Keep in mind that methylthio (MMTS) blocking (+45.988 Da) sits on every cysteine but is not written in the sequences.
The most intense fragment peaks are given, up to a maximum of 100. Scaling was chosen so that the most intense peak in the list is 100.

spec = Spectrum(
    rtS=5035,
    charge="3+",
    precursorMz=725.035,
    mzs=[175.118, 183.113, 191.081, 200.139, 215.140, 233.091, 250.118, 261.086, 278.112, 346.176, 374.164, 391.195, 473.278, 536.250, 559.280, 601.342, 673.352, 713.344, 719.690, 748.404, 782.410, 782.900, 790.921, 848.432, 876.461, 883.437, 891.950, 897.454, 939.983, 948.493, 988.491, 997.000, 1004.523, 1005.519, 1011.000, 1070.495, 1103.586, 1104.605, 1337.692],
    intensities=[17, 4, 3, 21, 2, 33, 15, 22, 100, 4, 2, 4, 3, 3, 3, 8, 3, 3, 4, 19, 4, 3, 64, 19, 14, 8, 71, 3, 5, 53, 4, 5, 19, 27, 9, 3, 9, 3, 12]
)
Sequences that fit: {"YNISDSRPHVQQFQNAIR": 0.99}
Mods: none | Share of listed intensity explained: 83% | Bond coverage: 13 of 17 | Taxon: Saccharomyces cerevisiae | Observed mass: 2172.083 Da
What each peak is:
m/z 175.118: y_1
m/z 473.278: y_4
m/z 601.342: y_5
m/z 748.404: y_6
m/z 876.461: y_7
m/z 1004.523: y_8
m/z 1103.586: y_9
m/z 1337.692: y_11
m/z 790.921: y_13²⁺
m/z 848.432: y_14²⁺
m/z 891.950: y_15²⁺
m/z 948.493: y_16²⁺
m/z 1005.519: y_17²⁺
m/z 278.112: b_2
m/z 391.195: b_3
m/z 1070.495: b_9
m/z 713.344: b_12²⁺
m/z 782.410: y_13-NH3²⁺
m/z 883.437: y_15-NH3²⁺
m/z 939.983: y_16-NH3²⁺
m/z 997.000: y_17-NH3²⁺
m/z 261.086: b_2-NH3
m/z 250.118: a_2

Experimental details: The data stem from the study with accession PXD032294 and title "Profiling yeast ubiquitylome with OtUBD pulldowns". The sample is from Saccharomyces cerevisiae. Recorded for this sample: material: whole cell lysate, affinity pulldown eluate; medium: YPD; time: mid-exponential phase. The proteins underwent trypsin digestion. The mass spectrometer used for acquisition was Q Exactive.